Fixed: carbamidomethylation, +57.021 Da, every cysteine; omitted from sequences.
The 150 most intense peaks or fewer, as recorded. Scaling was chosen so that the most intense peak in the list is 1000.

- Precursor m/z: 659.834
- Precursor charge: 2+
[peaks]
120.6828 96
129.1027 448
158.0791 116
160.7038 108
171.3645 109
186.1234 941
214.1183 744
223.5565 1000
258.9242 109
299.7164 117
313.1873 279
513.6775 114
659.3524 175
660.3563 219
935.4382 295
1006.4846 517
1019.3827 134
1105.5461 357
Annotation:
186.12	a2
214.12	b2
1006.48	y9
129.10	y1-H2O
1105.55	y10
935.44	y8
313.19	b3
Suggested sequence: NVVANSTDKNEK, 90%
PTMs: none
Formula: C53H91N17O22
Share of listed intensity explained: 61%
Cleavages seen: 3 of 11
Protein: Protein STU2 (STU2, P46675)
Location: 648-659
Taxon: Saccharomyces cerevisiae
Observed mass: 1317.653 Da
Order taken from the database: N1-V2, N5-K12

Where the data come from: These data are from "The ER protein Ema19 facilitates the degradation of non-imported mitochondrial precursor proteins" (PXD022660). Organisms in this study: Chlamydomonas reinhardtii and Saccharomyces cerevisiae. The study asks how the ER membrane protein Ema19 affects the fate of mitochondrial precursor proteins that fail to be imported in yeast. Conditions of this sample: material: cell lysate; medium: full medium with 2% glucose; extract: GFP-Trap co-immunoprecipitation, on-bead tryptic digest. Proteolysis: trypsin. The instrument was Q Exactive HF. Fragment m/z values are singly charged equivalents where a charge could be assigned, and as recorded otherwise.